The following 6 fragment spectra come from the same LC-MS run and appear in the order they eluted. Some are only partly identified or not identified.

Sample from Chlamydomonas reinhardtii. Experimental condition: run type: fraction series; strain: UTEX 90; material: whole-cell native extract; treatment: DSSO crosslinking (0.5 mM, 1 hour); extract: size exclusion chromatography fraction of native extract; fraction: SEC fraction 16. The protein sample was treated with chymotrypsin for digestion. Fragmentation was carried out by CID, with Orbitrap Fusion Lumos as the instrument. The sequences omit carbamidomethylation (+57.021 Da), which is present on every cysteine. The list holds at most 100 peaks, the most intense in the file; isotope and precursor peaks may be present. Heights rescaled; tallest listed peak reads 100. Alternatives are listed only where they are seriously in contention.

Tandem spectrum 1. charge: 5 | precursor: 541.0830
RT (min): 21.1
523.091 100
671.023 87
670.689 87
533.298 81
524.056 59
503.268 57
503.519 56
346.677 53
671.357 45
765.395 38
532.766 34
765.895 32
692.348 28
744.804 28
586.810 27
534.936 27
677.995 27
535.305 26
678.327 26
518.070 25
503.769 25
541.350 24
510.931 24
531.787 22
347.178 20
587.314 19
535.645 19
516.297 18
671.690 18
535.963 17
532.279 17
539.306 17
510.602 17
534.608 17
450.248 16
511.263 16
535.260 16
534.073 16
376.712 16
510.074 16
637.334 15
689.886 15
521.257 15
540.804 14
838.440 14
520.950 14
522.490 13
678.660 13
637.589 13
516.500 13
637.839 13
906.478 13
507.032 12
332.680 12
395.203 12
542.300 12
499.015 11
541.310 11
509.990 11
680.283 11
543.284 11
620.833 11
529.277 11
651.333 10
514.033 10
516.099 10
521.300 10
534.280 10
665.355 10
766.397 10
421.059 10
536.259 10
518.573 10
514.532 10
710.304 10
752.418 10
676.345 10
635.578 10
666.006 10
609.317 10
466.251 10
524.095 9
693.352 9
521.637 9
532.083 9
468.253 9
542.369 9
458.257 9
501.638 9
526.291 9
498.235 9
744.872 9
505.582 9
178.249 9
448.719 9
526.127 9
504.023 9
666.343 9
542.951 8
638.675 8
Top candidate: HRTAPEPITRSGPEPPPENVNRLH
Estimated confidence: probable
Competing matches: none
PTMs: none
Precursor error: -2.2 ppm
Protein: Histone deacetylase domain-containing protein (CHLRE_11g477800v5, A0A2K3D8H4)
Location: 464-487
Measured neutral mass: 2700.379 Da
Explained peaks:
mz,ion
671.023,y18+++ isotope
670.689,y18+++
346.677,b6++
671.357,y18+++ 2nd isotope
765.395,b14++
765.895,b14++ isotope
692.348,b6
586.810,y10++
510.931,b14+++ isotope
347.178,b6++ isotope
587.314,y10++ isotope
671.690,y18+++ 3rd isotope
539.306,y4
510.602,b14+++
511.263,b14+++ 2nd isotope
376.712,y6++
395.203,b7++
543.284,b15+++ isotope
529.277,y9-H2O++
651.333,y11++
766.397,b14++ 2nd isotope
752.418,y6
466.251,b4
693.352,b6 isotope
542.951,b15+++

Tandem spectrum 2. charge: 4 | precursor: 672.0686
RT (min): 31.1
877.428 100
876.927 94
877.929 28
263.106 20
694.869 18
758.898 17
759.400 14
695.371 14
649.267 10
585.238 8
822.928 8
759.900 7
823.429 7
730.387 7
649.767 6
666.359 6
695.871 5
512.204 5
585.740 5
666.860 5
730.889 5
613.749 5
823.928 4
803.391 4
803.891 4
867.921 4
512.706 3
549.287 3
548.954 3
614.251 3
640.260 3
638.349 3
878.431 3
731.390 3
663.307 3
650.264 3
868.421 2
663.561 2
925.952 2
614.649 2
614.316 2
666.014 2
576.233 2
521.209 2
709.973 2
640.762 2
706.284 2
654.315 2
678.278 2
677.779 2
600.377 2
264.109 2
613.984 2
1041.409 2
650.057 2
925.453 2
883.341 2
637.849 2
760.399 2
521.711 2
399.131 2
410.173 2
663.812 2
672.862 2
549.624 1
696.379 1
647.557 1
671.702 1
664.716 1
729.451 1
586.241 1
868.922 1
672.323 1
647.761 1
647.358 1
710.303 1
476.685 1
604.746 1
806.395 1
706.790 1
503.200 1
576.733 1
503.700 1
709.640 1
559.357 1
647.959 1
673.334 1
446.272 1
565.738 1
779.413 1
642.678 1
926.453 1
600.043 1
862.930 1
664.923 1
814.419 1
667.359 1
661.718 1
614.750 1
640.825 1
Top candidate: DHEEVGSESAQGAGGPVM[Oxidation]RDTITRVA
Estimated confidence: probable
Competing matches: none
PTMs: oxidation on M18
Precursor error: -0.3 ppm
Protein: Probable M18 family aminopeptidase 2 (CHLRE_10g435300v5, A0A2K3DA52)
Location: 339-364
Measured neutral mass: 2684.245 Da
Explained peaks:
mz,ion
694.869,y13++
758.898,y15++
759.400,y15++ isotope
695.371,y13++ isotope
649.267,b13++
585.238,b11++
822.928,y16++
759.900,y15++ 2nd isotope
823.429,y16++ isotope
730.387,y14++
649.767,b13++ isotope
666.359,y12++
695.871,y13++ 2nd isotope
512.204,b10-H2O++
585.740,b11++ isotope
666.860,y12++ isotope
730.889,y14++ isotope
613.749,b12++
823.928,y16++ 2nd isotope
512.706,b10-H2O++ isotope
549.287,y16+++ isotope
548.954,y16+++
614.251,b12++ isotope
640.260,b13-H2O++
731.390,y14++ 2nd isotope
650.264,b13++ 2nd isotope
576.233,b11-H2O++
521.209,b10++
709.973,b21+++ isotope
640.762,b13-H2O++ isotope
706.284,b15++
678.278,b14++ isotope
677.779,b14++
1041.409,b10
883.341,b8
637.849,y11++
760.399,y15++ 3rd isotope
521.711,b10++ isotope
549.624,y16+++ 2nd isotope
696.379,y13++ 3rd isotope
586.241,b11++ 2nd isotope
710.303,b21+++ 2nd isotope
476.685,b9-H2O++
604.746,b12-H2O++
706.790,b15++ isotope
576.733,b11-H2O++ isotope
709.640,b21+++
559.357,y5
446.272,y4
814.419,y16-NH3++
667.359,y12++ 2nd isotope
614.750,b12++ 2nd isotope

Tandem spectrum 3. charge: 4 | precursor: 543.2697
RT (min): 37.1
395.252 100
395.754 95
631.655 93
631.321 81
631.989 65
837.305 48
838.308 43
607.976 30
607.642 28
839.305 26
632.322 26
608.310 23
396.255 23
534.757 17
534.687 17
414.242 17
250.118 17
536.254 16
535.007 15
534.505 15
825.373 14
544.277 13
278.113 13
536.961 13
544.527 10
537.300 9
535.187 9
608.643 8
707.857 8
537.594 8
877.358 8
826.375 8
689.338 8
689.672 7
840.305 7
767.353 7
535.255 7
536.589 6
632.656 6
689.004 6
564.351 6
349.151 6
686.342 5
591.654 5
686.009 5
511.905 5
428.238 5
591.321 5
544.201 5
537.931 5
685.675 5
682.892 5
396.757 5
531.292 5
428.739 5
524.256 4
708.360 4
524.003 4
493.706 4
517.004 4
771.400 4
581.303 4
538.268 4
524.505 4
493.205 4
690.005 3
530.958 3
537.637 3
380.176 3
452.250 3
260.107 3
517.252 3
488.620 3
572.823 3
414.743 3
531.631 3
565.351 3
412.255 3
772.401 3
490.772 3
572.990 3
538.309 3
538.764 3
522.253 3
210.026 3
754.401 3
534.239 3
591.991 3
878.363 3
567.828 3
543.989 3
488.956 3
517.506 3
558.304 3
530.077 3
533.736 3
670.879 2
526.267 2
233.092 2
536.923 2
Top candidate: NYAPSGRNKCFPPDLAAKY selected as M+1
Estimated confidence: unlikely
Competing matches: none
Measured neutral mass: 2169.050 Da (M+1 peak)
Explained peaks:
mz,ion
631.655,y17+++ isotope
631.321,y17+++
631.989,y17+++ 2nd isotope
607.976,y16+++ isotope
607.642,y16+++
632.322,y17+++ 3rd isotope
608.310,y16+++ 2nd isotope
250.118,a2
278.113,b2
608.643,y16+++ 3rd isotope
349.151,b3
686.342,y18+++ 2nd isotope
686.009,y18+++ isotope
685.675,y18+++
452.250,y4

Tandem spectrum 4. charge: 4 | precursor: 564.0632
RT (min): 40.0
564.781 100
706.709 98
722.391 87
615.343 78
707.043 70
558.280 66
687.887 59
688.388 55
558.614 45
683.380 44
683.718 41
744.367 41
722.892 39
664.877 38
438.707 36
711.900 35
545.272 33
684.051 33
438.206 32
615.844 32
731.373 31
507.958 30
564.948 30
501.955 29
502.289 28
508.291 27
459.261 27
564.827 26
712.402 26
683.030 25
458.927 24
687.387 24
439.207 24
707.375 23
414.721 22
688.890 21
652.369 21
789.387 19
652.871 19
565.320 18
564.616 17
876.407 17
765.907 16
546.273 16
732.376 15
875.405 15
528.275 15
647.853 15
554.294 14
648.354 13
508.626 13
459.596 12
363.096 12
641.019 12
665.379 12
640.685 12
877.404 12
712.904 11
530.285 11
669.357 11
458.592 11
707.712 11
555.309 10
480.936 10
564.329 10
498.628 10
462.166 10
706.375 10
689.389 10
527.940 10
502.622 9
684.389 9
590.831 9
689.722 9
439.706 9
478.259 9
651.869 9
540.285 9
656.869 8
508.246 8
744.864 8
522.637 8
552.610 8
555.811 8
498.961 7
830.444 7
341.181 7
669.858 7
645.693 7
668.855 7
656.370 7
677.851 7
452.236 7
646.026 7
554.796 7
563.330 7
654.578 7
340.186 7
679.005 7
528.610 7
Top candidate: AERNIARQVAANKVSVPDKW selected as M+1
Estimated confidence: probable
Competing matches: none
PTMs: none
Protein: ATP-dependent Clp protease proteolytic subunit (CHLRE_07g331500v5, A8IH07)
Location: 346-365
Measured neutral mass: 2252.224 Da (M+1 peak)
Explained peaks:
mz,ion
683.380,b19+++
683.718,b19+++ isotope
711.900,b13++
545.272,y4
684.051,b19+++ 2nd isotope
731.373,y6
507.958,b14+++
508.291,b14+++ isotope
712.402,b13++ isotope
546.273,y4 isotope
732.376,y6 isotope
528.275,y9-NH3++
647.853,b12++
648.354,b12++ isotope
508.626,b14+++ 2nd isotope
641.019,b18+++ isotope
640.685,b18+++
712.904,b13++ 2nd isotope
555.309,b10++
684.389,b19+++ 3rd isotope
590.831,b11++
555.811,b10++ isotope
830.444,y7

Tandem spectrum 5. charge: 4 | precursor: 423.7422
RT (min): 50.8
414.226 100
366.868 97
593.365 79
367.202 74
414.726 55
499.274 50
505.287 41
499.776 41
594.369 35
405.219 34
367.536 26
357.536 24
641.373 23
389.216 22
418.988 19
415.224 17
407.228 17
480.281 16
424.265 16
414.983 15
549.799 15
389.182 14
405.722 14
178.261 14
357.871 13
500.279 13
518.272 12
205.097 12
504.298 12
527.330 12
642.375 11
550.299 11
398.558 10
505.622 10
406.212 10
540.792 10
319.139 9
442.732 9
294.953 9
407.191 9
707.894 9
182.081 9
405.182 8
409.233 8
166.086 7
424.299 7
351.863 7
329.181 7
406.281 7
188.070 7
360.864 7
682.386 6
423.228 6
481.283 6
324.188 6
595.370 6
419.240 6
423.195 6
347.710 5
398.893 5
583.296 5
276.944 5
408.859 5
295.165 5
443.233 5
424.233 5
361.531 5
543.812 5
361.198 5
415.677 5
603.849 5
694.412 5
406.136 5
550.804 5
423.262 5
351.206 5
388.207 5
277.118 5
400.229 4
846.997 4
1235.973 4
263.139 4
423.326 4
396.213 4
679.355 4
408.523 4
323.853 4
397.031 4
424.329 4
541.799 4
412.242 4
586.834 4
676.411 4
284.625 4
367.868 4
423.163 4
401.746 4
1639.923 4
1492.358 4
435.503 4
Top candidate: KNELERNITIKLGY selected as M+1
Estimated confidence: probable
Competing matches: none
PTMs: none
Protein: Elongation factor Tu, chloroplastic (CHLRE_02g098450v5, A8I232)
Location: 63-76
Measured neutral mass: 1690.940 Da (M+1 peak)
Explained peaks:
mz,ion
366.868,b9+++
593.365,y5
367.202,b9+++ isotope
499.274,b8++
499.776,b8++ isotope
594.369,y5 isotope
367.536,b9+++ 2nd isotope
418.988,parent-H2O++++
480.281,y4
549.799,b9++
500.279,b8++ 2nd isotope
550.299,b9++ isotope
540.792,b9-H2O++
442.732,b7++
182.081,y1
329.181,internal NIT
481.283,y4 isotope
595.370,y5 2nd isotope
419.240,parent-H2O++++ isotope
347.710,y6++
443.233,b7++ isotope
603.849,y10++
694.412,y6
550.804,b9++ 2nd isotope
367.868,b9+++ 3rd isotope

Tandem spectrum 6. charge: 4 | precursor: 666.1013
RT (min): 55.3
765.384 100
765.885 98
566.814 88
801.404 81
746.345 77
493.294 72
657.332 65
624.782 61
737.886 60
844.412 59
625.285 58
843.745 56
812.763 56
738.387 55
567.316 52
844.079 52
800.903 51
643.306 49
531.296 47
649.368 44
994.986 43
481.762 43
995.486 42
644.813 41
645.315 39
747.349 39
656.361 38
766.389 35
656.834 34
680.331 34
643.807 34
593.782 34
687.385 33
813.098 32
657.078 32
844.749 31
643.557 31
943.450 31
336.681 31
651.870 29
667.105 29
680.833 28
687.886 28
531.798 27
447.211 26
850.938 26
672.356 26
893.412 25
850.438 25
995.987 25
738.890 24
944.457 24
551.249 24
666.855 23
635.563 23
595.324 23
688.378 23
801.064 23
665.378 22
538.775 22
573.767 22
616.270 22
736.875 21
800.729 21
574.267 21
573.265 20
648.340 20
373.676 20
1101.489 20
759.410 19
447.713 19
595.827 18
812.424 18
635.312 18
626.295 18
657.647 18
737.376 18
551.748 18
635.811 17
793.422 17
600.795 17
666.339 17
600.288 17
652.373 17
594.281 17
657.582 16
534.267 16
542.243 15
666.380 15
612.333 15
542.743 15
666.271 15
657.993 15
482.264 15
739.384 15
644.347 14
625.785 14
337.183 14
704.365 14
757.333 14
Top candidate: NIDRHVGVAVAGLAPDGRM[Oxidation]VANRAW
Estimated confidence: probable
Competing matches: none
PTMs: oxidation on M19
Precursor error: +1.6 ppm
Protein: Proteasome subunit alpha type-3 (CHLRE_14g619550v5, A8HP17)
Location: 69-93
Measured neutral mass: 2660.376 Da
Explained peaks:
mz,ion
765.384,y14++
765.885,y14++ isotope
566.814,b11++
801.404,y15++ isotope
567.316,b11++ isotope
800.903,y15++
531.296,b10++
481.762,b9++
644.813,y11++
645.315,y11++ isotope
766.389,y14++ 2nd isotope
680.331,y12++
687.385,b14++
651.870,b13++
680.833,y12++ isotope
687.886,b14++ isotope
531.798,b10++ isotope
850.938,y16++ isotope
850.438,y16++
595.324,b12++
538.775,y9++
736.875,y13++
595.827,b12++ isotope
737.376,y13++ isotope
793.422,b16++
600.288,y5-NH3
652.373,b13++ isotope
534.267,y15+++
482.264,b9++ isotope